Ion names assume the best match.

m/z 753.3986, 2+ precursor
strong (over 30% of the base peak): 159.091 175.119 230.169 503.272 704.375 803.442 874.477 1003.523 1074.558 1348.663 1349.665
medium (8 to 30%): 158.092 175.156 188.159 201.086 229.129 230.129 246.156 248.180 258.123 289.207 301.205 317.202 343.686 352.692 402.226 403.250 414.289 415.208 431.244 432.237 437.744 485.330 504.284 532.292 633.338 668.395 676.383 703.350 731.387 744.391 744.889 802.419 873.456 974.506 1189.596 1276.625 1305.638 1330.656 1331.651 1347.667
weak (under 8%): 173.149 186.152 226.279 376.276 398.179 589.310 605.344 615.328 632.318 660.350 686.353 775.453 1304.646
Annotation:
- 158.09: y1-NH3
- 159.09: imm. W
- 175.12: y1
- 201.09: internal AE
- 229.13: y2-NH3
- 230.13: internal AW-CO
- 230.17: cleaved tag
- 246.16: y2
- 258.12: internal AW
- 289.21: a1
- 317.20: b1
- 403.25: a2
- 415.21: y3-NH3
- 431.24: b2
- 432.24: y3
- 503.27: y4
- 532.29: b3
- 605.34: a4
- 615.33: b4-H2O
- 632.32: y5
- 633.34: b4
- 676.38: a5
- 703.35: y6
- 704.38: b5
- 744.39: precursor-H2O^2
- 744.89: precursor-NH3^2
- 775.45: a6
- 802.42: y7
- 803.44: b6
- 873.46: y8
- 874.48: b7
- 974.51: y9
- 1003.52: b8
- 1074.56: b9
- 1189.60: y11
Top hit: (tmt)-SNTTAVAEAWAR, 0.99
Molecular formula: C62[13C]4H105N18[15N]O21
Monoisotopic mass: 1504.7837 Da
Precursor error: -0.7 ppm
Explained intensity: 67%
Bonds covered: 11 of 11
Protein: Tubulin alpha-1C chain (TUBA1C, Q9BQE3)
Protein positions: 379-390
Protein's organism: Homo sapiens
Specificity: one end was not made by the enzyme
Order taken from the database: none

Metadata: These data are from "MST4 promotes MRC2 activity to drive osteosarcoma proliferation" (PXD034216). Taxonomy: Homo sapiens. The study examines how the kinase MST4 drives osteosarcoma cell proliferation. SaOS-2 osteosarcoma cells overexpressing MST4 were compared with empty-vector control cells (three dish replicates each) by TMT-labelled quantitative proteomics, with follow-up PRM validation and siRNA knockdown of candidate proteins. Peptides were produced with trypsin as the protease. Fragmentation: HCD; instrument: Orbitrap Fusion.